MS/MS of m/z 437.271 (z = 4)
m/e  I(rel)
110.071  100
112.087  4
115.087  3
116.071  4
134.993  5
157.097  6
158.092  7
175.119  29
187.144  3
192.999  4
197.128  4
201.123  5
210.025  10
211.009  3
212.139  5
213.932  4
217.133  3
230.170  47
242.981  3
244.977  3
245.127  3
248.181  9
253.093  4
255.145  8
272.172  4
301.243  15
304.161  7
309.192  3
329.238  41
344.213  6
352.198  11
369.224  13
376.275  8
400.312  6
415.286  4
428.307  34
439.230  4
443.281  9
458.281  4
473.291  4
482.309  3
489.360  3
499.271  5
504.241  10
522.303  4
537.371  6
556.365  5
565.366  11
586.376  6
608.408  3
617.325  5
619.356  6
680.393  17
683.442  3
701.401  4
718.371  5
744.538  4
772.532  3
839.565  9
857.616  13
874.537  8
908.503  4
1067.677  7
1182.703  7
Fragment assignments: 175.119 [y(1) +R] | 272.172 [y(2) +P] | 369.224 [y(3) +P] | 482.309 [y(4) +I] | 329.238 [b(1) +(tmt)-V] | 428.307 [b(2) +V] | 158.092 [y(1)-NH3] | 255.145 [y(2)-NH3] | 352.198 [y(3)-NH3] | 301.243 [a(1)] | 400.312 [a(2)] | 197.128 [internal VP] | 110.071 [H immonium] | 112.087 [R-NH3 immonium] | 230.170 [whole tag]
Best candidate: (tmt)-VVPGIVYLGHIPPR 99%
Mods: a TMT 6/10/11-plex tag on the N-terminus | Elemental formula: C81[13C]4H137N20[15N]O18 | Monoisotopic mass: 1745.0555 Da | Intensity explained: 54% | Bond coverage: 6 of 13 | Protein match: Activator of basal transcription 1 (ABT1, Q9ULW3) | Protein's organism: Homo sapiens | Measured neutral mass: 1745.055 Da | Order not shown by the fragments: P3-H10

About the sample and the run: organism=Homo sapiens. Recorded for this sample: material: esophageal biopsy; multiplexed: Barrett's esophagus, paired adjacent normal and non-Barrett's control biopsies. Digestion of the proteins employed trypsin. Analysis was carried out on Q Exactive HF-X. Where isotope peaks gave a fragment's charge, it was converted to its singly charged m/z.